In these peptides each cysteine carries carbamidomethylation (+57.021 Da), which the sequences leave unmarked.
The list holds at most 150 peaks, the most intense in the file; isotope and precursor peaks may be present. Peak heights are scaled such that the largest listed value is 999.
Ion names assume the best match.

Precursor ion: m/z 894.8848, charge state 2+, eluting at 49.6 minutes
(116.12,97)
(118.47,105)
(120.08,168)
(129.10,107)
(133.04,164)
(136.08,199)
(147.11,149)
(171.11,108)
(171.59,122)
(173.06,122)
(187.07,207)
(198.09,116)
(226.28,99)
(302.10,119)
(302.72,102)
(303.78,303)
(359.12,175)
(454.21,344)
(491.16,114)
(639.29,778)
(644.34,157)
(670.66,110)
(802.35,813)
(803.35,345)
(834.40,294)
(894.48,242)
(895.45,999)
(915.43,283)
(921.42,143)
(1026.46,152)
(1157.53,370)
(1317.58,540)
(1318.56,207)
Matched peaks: {"147.11": "y1 +K", "454.21": "y3 +CF", "639.29": "y5 +GQ", "802.35": "y6 +Y", "915.43": "y7 +I", "1157.53": "y9 +NQ", "1317.58": "y10 +C", "173.06": "b2 +N(deam)G", "302.10": "b3 +E", "359.12": "b4 +G", "129.10": "y1-H2O", "1026.46": "y8-NH3", "171.11": "int. GL", "187.07": "int. GE", "120.08": "immonium F", "133.04": "immonium C(cam)", "136.08": "immonium Y", "803.35": "y6 13C"}
Best candidate: N(deam)GEGLCNQIYGQCFK
Estimated confidence: 98%
Mods: deamidation on N1
Monoisotopic mass: 1787.7607 Da
Mass error: -3.2 ppm
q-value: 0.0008
From protein: Riboflavin-binding protein-like (LOC116308411, A0A6P8J4S3)
Neutral mass: 1787.755 Da

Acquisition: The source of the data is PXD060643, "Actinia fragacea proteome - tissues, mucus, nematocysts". Sample source (organism): Actinia fragacea. Sample conditions: extract: SDT buffer protein extract, trypsin digest. Digestion of the proteins employed trypsin. Instrument used: Q Exactive HF. Fragmentation used: HCD.